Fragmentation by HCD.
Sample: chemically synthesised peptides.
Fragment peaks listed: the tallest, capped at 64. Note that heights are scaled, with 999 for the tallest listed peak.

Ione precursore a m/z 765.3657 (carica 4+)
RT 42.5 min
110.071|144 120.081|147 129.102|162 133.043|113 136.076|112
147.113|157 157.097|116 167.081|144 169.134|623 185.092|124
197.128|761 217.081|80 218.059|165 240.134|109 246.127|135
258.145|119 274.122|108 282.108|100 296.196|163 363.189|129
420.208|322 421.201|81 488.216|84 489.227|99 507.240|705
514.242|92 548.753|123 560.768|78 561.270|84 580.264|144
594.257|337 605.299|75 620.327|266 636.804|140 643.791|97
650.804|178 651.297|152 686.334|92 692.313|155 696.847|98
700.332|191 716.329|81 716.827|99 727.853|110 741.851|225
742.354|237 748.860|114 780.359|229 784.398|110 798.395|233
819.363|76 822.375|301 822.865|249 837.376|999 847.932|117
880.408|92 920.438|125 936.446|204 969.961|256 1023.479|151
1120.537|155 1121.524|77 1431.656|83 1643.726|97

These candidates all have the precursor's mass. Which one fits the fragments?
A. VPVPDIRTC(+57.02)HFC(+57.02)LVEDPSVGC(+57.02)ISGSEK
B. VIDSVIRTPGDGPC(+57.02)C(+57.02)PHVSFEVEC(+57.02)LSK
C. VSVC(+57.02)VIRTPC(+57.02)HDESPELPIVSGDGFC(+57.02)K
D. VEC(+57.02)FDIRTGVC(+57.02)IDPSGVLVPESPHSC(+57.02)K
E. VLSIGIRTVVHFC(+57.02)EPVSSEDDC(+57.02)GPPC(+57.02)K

A fits best. Match counts for b and y ions: 19 for A, 1 for B, 1 for C, 2 for D and 2 for E.

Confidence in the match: 0.99
Fragment matches:
110.071	imm. H
120.081	imm. F
129.102	y1-H2O+
133.043	imm. C(cam)
147.113	y1+
157.097	int(VG)
167.081	int(PS-H2O)
169.134	a2+
185.092	int(PS)
197.128	b2+
217.081	int(SE)
218.059	int(GC(+57.02))
246.127	int(C(+57.02)L-CO)
258.145	y2-H2O+
274.122	int(C(+57.02)L)
296.196	b3+
363.189	y3+
420.208	y4+
489.227	y5-H2O+
507.240	y5+
560.768	y11++
561.270	y11++ isotope
620.327	y6+
741.851	b12++
742.354	b12++ isotope
780.359	y7+
798.395	b13++
819.363	y8-H2O+
837.376	y8+
847.932	b14++
880.408	b23+++
936.446	y9+
969.961	b16++
1023.479	y10+
1120.537	y11+
1431.656	y25++